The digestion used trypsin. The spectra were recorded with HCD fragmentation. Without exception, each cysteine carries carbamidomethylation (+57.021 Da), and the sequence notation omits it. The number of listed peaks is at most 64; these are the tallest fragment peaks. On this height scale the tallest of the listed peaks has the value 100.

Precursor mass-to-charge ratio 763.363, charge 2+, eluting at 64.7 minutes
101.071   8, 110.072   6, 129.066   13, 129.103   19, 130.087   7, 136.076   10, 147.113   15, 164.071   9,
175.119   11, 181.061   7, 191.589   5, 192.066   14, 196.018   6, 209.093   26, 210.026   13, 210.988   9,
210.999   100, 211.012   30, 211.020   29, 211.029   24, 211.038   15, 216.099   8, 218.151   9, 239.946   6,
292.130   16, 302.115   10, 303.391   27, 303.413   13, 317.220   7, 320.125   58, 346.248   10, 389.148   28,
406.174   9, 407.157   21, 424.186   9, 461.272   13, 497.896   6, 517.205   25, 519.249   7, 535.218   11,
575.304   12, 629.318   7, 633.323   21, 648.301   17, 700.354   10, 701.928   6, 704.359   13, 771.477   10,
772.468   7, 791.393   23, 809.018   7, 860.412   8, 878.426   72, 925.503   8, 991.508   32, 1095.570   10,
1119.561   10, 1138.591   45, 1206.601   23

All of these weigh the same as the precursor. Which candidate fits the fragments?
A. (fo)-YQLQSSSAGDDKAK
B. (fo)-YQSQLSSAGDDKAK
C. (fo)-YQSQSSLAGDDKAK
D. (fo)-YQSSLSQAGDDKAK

Result: B, (fo)-YQSQLSSAGDDKAK. Tally of matched b and y ions: 12 for A, 16 for B, 13 for C and 11 for D.

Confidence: 90%
Assigned peaks:
- 147.113: y1
- 218.151: y2
- 346.248: y3
- 461.272: y4
- 633.323: y6
- 704.359: y7
- 791.393: y8
- 878.426: y9
- 991.508: y10
- 1119.561: y11
- 1206.601: y12
- 192.066: b1
- 320.125: b2
- 407.157: b3
- 535.218: b4
- 648.301: b5
- 129.103: y1-H2O
- 130.087: y1-NH3
- 860.412: y9-H2O
- 302.115: b2-H2O
- 389.148: b3-H2O
- 517.205: b4-H2O
- 164.071: a1
- 292.130: a2
- 129.066: internal AG
- 216.099: internal QS
- 101.071: imm. Q
- 136.076: imm. Y